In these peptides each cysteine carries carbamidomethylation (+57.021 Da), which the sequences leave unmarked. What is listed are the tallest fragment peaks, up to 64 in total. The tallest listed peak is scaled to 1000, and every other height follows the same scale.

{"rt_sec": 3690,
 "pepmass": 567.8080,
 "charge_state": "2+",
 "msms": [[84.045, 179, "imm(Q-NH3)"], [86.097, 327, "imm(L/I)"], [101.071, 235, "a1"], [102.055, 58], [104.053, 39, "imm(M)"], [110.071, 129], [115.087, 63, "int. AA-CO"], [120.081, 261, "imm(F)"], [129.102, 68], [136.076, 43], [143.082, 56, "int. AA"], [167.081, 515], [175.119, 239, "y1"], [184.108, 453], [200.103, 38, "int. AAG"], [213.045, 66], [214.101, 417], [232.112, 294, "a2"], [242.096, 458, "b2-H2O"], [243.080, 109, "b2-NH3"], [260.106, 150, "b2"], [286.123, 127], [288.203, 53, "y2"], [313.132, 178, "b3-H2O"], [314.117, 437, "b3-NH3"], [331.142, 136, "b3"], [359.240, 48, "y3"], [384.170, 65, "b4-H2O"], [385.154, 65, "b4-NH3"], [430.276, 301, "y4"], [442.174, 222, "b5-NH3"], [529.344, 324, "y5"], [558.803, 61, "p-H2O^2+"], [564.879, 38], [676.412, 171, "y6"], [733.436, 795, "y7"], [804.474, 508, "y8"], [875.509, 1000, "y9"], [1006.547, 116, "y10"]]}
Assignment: QMAAGFVAALR 99%
Modified residues: none
Molecular formula: C50H83N15O13S
Calculated monoisotopic mass: 1133.6015 Da
Explained intensity: 78%
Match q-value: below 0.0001

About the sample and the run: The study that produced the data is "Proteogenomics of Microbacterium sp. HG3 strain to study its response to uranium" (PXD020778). Sample species: Microbacterium sp. Digestion: trypsin. Run on Q Exactive HF.